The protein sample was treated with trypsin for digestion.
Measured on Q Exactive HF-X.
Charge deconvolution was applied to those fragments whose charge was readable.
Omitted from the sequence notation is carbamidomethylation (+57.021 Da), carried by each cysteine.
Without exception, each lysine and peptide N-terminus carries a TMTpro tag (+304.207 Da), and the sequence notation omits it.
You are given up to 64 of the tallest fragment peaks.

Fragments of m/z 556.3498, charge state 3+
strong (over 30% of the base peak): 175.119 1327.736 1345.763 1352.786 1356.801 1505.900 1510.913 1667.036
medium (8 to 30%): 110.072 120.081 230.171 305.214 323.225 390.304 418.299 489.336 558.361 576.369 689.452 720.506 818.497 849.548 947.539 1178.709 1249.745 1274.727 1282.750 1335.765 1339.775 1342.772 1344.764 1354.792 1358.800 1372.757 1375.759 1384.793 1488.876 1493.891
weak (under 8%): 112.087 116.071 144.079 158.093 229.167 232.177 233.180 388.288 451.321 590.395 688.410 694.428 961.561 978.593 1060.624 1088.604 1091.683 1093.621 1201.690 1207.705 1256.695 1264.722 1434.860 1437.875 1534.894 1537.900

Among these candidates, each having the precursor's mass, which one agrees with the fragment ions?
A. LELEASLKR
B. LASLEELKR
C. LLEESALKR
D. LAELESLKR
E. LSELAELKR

Answer: B
b and y ion matches: 6 for A, 14 for B, 6 for C, 8 for D and 8 for E.

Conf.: 99%
Ion assignments: y1 = 175.119 | parent = 1667.036 | y8 = 1249.745 | b3 = 576.369 | b1 = 418.299 | tag ion = 305.214 | y4 = 849.548 | y7 = 1178.709 | b2 = 489.336 | b4 = 689.452 | b6 = 947.539 | b5 = 818.497 | b3-H2O = 558.361 | y3 = 720.506 | a1 = 390.304 | y2-NH3 = 590.395 | y5 = 978.593 | y1-NH3 = 158.093 | imm R-NH3 = 112.087 | y6 = 1091.683 | b7 = 1060.624 | y5-NH3 = 961.561